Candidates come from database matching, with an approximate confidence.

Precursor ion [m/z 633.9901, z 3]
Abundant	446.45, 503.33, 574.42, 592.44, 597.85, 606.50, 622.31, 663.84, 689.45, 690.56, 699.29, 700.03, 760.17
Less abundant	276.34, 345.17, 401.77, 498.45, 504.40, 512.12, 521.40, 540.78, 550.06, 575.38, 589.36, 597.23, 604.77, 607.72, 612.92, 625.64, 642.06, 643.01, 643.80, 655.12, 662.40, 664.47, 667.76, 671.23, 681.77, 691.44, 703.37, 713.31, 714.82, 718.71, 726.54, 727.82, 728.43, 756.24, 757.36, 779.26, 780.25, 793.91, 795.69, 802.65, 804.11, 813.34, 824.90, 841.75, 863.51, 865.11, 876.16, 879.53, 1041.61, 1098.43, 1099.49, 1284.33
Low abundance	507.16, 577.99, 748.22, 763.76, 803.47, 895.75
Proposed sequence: LTVHFQGEEGIDAGGLTR 0.99
Chemical formula: C82H130N24O28; Precursor mass error: -0.1 ppm; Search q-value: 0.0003
Identified fragments: y2 at 276.34, y7++ at 345.17, y8++ at 401.77, y4 at 446.45, y5 at 503.33, y5 isotope at 504.40, b9++ at 521.40, b10++ at 550.06, y6 at 574.42, y6 isotope at 575.38, b11++ at 606.50, y13-H2O++ at 643.01, b12++ at 663.84, y7 at 689.45, y7 isotope at 690.56, b13++ at 699.29, b6 at 726.54, b14++ at 727.82, y15++ at 793.91, y8 at 802.65, y8 isotope at 803.47, b16-H2O++ at 804.11, b16++ at 813.34, b17++ at 863.51, b9 at 1041.61, b10 at 1098.43

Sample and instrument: The sample is from Oryza sativa. Tryptic digests of cultured rice cell proteins, optionally fractionated by SCX or IEF; nanoLC-MS/MS on an LTQ Orbitrap hybrid ion trap-orbitrap. Recorded for this sample: material: undifferentiated cultured cells; extract: tryptic digest. Digestion of the proteins employed trypsin. Measurements were performed with LTQ Orbitrap as the instrument. Fragment m/z values are accurate only to about 0.5.